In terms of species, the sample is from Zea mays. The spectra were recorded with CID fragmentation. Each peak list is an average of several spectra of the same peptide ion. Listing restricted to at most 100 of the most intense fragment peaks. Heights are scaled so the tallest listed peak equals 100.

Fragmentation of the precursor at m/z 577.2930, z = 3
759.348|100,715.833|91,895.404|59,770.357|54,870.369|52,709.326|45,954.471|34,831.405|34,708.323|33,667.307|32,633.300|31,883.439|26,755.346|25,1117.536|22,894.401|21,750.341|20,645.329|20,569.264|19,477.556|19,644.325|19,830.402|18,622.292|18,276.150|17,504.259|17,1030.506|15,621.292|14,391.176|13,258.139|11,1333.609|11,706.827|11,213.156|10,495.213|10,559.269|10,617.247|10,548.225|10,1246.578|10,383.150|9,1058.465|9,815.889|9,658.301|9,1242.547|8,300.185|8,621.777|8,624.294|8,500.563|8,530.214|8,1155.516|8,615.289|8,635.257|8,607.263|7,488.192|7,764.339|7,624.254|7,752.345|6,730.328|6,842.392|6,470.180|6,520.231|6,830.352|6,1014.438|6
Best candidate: VLSPSESFIHELDEK (confident)
Backbone bonds with an ion: 13 of 14
Ion assignments:
213.156  b2
258.139  y2-H2O
276.150  y2
300.185  b3
391.176  y3
477.556  y12³⁺
495.213  HELD internal
504.259  y4
548.225  PSESF internal
559.269  y9²⁺
615.289  y5-H2O
633.300  y5
658.301  y11-H2O²⁺
667.307  y11²⁺
706.827  y12-H2O²⁺
715.833  y12²⁺
750.341  y13-H2O²⁺
752.345  y6-H2O
759.348  y13²⁺
770.357  y6
815.889  y14²⁺
883.439  y7
1030.506  y8
1117.536  y9
1246.578  y10
1333.609  y11